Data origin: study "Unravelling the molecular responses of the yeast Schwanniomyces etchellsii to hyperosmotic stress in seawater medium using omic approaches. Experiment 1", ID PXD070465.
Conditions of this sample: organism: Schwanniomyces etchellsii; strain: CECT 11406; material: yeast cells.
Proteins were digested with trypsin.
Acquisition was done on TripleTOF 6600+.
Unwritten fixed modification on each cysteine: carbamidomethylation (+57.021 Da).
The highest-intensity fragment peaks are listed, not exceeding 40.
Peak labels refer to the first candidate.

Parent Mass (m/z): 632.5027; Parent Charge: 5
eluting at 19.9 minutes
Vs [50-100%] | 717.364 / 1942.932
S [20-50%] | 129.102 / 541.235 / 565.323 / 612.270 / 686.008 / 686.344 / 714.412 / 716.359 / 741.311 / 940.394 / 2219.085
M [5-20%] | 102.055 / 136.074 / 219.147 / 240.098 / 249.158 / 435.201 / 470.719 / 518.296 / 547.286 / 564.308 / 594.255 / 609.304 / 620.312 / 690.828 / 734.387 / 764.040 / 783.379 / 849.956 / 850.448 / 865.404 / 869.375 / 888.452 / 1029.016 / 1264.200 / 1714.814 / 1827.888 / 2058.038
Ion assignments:
| m/z | ion |
|---|---|
| 102.055 | immonium E |
| 136.074 | immonium Y |
| 470.719 | b(9)++ |
| 541.235 | b(5)+ |
| 594.255 | b(6)-H2O+ |
| 609.304 | y(10)++ |
| 612.270 | b(6)+ |
| 686.008 | y(17)+++ |
| 686.344 | y(17)+++ isotope |
| 734.387 | y(12)++ |
| 741.311 | b(7)+ |
| 764.040 | y(19)+++ |
| 869.375 | b(8)+ |
| 940.394 | b(9)+ |
| 1714.814 | y(14)+ |
| 1827.888 | y(15)+ |
| 1942.932 | y(16)+ |
| 2219.085 | y(18)+ |
Best match: THSNTAEQAYLDLCSHIITHGEHRPDR
Conf.: probable
Chemical formula: C132H204N44O45S | Calculated mass: 3157.4748 Da | Cleavages seen: 11 of 26 | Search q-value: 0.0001 | Measured neutral mass: 3157.477 Da | Residues the ladder does not order: T1-T5, C14-S15, H16-I17, I18-R27